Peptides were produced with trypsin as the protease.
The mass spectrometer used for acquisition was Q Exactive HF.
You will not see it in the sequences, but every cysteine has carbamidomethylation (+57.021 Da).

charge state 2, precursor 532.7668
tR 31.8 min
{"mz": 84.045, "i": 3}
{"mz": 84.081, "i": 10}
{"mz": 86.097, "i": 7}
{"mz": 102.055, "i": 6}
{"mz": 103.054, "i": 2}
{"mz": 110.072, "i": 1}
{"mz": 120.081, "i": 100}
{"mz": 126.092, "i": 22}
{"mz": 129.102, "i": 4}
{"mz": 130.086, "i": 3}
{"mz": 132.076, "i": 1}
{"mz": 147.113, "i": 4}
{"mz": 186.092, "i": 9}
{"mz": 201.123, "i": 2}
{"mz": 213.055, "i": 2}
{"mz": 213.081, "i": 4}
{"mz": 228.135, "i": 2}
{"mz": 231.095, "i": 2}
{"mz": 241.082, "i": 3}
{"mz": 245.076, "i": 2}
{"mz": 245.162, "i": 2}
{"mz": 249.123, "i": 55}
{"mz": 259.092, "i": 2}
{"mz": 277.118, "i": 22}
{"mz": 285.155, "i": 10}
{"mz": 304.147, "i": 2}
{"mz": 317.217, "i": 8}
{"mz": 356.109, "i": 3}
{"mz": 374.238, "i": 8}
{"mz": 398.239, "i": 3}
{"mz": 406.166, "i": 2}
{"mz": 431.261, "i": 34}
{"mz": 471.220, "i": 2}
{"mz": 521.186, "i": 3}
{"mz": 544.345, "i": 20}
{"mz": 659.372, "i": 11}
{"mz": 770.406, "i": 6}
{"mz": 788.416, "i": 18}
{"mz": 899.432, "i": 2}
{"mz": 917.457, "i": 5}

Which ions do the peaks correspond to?
120.081 is imm F, 249.123 is a(2), 431.261 is y(4), 126.092 is imm K(ac)-NH3, 277.118 is b(2), 544.345 is y(5), 788.416 is y(7), 659.372 is y(6), 84.081 is imm K-NH3, 285.155 is int GGK(ac), 317.217 is y(2), 374.238 is y(3), 86.097 is imm L/I, 770.406 is y(7)-H2O, 102.055 is imm E, 917.457 is y(8), 147.113 is y(1), 129.102 is y(1)-H2O, 521.186 is b(4), 130.086 is y(1)-NH3, 84.045 is imm E-H2O, 398.239 is int IGGK(ac), 241.082 is int EE-H2O, 228.135 is int GK(ac), 245.076 is int ED, 259.092 is int EE, 231.095 is int EE-CO

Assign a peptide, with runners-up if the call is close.
  FEEDIGGK(ac)K (confidence 0.99)

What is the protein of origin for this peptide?
Glycerol-3-phosphate dehydrogenase [NAD(+)], cytoplasmic (GPD1, P21695), residues 41 to 49.

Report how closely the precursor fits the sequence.
The m/z should be 532.7666 in theory, so the error is +0.4 ppm.

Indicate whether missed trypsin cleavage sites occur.
There are none.